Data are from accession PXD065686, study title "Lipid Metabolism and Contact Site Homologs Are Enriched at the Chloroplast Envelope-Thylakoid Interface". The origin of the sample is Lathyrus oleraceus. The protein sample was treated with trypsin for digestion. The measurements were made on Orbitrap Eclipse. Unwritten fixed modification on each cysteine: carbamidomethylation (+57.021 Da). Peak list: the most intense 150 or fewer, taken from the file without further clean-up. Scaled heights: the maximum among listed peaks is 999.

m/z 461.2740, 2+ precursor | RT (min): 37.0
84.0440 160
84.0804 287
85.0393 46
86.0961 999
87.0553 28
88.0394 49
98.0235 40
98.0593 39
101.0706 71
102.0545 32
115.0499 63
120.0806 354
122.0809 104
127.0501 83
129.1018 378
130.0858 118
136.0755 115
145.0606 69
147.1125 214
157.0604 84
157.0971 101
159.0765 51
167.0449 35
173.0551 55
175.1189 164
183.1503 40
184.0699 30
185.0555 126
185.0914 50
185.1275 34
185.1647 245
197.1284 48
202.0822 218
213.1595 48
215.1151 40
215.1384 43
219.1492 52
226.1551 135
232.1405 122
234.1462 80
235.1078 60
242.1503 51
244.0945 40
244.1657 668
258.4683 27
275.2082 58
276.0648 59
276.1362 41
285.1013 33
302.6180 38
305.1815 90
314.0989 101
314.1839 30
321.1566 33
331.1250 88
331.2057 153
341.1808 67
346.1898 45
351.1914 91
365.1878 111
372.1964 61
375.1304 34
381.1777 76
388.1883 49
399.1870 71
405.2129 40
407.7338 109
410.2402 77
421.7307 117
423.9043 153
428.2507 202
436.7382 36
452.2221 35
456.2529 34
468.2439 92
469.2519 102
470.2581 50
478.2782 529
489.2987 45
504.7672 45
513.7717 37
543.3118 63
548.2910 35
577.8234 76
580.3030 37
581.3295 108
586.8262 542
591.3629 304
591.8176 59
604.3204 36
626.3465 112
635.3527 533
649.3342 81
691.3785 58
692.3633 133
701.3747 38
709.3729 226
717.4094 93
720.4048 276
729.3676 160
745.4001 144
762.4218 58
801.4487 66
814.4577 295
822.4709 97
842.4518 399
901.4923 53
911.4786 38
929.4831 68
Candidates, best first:
1. VLQLYASK (99%)
Modifications: none
Calculated monoisotopic mass: 920.5331 Da
Mass error: +0.4 ppm
Explained intensity: 25%
Cleavages seen: 7 of 7
Order taken from the database: none
Assigned peaks:
  86.0961 imm L/I
  129.1018 y1-H2O
  84.0804 imm K-NH3
  185.1647 a2
  147.1125 y1
  84.0440 imm Q-NH3
  692.3633 y6-NH3
  130.0858 y1-NH3
  136.0755 imm Y
  581.3295 y5
  822.4709 y7
  468.2439 y4
  305.1815 y3
  234.1462 y2
  101.0706 imm Q
  691.3785 y6-H2O
  213.1595 b2
  346.1898 y6-H2O^2
Likely co-fragmented peptide: SNELFVGR (2+), giving y1 175.1189, b2 202.0822, y2 232.1405, b3 331.1250, y3 331.2057, y4 478.2782, y5 591.3629, y6 720.4048